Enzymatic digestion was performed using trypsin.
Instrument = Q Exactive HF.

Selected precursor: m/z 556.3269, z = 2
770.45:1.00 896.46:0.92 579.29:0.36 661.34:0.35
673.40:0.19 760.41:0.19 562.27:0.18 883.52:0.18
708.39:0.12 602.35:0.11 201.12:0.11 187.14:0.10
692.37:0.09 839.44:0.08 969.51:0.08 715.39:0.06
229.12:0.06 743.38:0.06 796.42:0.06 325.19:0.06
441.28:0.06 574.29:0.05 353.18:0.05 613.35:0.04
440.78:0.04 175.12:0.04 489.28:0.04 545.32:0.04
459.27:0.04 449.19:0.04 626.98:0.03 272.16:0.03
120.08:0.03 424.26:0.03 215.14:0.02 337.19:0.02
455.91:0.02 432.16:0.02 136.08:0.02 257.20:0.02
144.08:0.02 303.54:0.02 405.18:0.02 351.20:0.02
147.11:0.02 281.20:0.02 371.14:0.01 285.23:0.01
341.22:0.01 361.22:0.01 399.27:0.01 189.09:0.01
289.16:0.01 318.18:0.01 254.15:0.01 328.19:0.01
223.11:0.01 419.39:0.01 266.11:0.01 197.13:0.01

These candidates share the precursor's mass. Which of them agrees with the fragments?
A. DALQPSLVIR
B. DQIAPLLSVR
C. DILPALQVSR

Answer: C, DILPALQVSR.

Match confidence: near certain
Peaks accounted for: y7 = 770.45 | y6 = 673.40 | a2 = 201.12 | b2 = 229.12 | y1 = 175.12 | y4 = 489.28 | LQV internal = 341.22 | y3 = 361.22 | y6-H2O²⁺ = 328.19
Apparently also in the isolation window: TLGFLPGYSR, charge 2, m/z 555.80; its peaks: b2 = 215.14 | b3 = 272.16 | y5 = 579.29 | y6 = 692.37 | y7 = 839.44 | y8 = 896.46